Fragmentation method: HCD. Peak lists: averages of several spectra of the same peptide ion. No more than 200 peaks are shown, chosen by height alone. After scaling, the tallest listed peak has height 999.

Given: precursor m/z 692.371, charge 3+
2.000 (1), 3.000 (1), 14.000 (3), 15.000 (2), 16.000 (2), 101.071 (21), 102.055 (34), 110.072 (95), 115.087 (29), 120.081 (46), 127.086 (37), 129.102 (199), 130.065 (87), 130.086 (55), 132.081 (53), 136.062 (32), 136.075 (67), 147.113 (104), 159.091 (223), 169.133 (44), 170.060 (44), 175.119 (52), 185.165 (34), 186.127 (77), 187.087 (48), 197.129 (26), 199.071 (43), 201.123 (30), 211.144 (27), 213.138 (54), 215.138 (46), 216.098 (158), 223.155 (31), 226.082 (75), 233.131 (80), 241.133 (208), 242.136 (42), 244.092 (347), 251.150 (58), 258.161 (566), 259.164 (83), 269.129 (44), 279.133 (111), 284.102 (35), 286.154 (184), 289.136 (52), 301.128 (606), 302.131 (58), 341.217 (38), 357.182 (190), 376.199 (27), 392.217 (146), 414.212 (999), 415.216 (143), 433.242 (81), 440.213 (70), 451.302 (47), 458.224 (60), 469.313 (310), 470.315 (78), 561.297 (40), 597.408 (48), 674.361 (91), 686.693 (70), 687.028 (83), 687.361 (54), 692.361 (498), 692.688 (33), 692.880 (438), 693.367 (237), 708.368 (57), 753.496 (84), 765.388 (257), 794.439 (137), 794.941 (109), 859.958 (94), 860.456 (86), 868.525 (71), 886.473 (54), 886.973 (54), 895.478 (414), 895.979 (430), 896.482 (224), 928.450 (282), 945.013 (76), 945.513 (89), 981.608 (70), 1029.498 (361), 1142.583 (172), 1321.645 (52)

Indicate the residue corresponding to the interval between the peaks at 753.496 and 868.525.
A difference of 115.029 is observed; it matches aspartate (D), residue mass 115.027.

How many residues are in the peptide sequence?
Its length is 18 residues.

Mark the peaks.
y1 +K	147.113
y4 +PPK	469.313
y5 +K	597.408
y7 +GV	753.496
y8 +D	868.525
y9 +L	981.608
y14(2+)	794.439
y15(2+) +M	859.958
y16(2+) +A	895.478
y17(2+) +V	945.013
b2 +WV	286.154
y1-H2O	129.102
y1-NH3	130.086
y4-H2O	451.302
y16-H2O(2+)	886.473
a2	258.161
p-NH3(3+)	686.693
p(3+)	692.361
imm. E	102.055
imm. Y	136.075
imm. W	159.091
a2 M+1	259.164
y4 M+1	470.315
p-NH3(3+) M+1	687.028
p-NH3(3+) M+2	687.361
p(3+) M+1	692.688
y14(2+) M+1	794.941
y15(2+) M+1	860.456
y16-H2O(2+) M+1	886.973
y16(2+) M+1	895.979
y16(2+) M+2	896.482
y17(2+) M+1	945.513

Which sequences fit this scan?
- WVAMGEEYKLDGVKPPKK	99%

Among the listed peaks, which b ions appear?
b2.